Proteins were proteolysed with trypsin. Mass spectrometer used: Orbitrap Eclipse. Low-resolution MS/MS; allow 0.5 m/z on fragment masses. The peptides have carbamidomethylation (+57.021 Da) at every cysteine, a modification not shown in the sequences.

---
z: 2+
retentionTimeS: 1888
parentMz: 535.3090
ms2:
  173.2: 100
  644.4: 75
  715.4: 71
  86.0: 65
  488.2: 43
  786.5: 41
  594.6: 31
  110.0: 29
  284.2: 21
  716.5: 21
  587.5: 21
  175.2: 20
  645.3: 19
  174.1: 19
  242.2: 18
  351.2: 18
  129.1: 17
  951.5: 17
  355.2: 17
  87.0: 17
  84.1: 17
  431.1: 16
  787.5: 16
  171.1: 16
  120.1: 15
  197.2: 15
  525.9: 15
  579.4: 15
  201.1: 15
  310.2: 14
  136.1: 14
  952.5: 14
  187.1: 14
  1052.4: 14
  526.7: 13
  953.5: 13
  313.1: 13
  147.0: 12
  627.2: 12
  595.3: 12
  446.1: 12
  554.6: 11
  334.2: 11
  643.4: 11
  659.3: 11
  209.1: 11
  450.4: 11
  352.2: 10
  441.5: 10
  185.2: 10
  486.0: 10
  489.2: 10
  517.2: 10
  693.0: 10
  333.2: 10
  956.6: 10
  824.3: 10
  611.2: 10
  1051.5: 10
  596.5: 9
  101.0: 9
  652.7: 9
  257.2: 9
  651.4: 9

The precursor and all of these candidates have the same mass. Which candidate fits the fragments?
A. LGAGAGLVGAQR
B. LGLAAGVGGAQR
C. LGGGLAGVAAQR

Option: B; peptide: LGLAAGVGGAQR.

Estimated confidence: high
Fragment matches:
m/z 171.1: b2
m/z 175.2: y1
m/z 284.2: b3
m/z 355.2: b4
m/z 450.4: y10++
m/z 488.2: y5
m/z 489.2: y5 M+1
m/z 587.5: y6
m/z 644.4: y7
m/z 645.3: y7 M+1
m/z 715.4: y8
m/z 716.5: y8 M+1
m/z 786.5: y9
m/z 787.5: y9 M+1
m/z 956.6: y11